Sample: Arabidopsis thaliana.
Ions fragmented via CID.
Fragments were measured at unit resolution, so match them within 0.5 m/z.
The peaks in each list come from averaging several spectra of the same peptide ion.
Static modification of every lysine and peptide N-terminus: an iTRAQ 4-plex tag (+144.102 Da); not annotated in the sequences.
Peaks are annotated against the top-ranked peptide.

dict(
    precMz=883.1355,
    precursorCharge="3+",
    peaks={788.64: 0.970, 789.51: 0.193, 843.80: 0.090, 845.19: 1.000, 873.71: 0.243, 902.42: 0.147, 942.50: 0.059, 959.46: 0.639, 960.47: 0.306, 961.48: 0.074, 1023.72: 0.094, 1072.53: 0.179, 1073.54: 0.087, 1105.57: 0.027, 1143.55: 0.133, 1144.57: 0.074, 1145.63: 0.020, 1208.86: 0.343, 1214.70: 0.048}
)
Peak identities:
b13++: 788.64
b14++: 845.19
b15++: 873.71
y9: 902.42
b7: 942.50
y10: 959.46
y10 iso1: 960.47
b18++: 1023.72
y11: 1072.53
y11 iso1: 1073.54
b8: 1105.57
y12: 1143.55
y12 iso1: 1144.57
b22++: 1208.86
y13: 1214.70
First choice: RVQLAETYLSQAALGDANADAIGR
Conf.: highly likely
Other contenders: none found
Modified residues: only the fixed ones
Theoretical neutral mass: 2646.3847 Da
Matched intensity: 92%
Bonds covered: 9 of 23
Protein match: Ribulose bisphosphate carboxylase/oxygenase activase, chloroplastic (RCA, P10896)
Protein's organism: Arabidopsis thaliana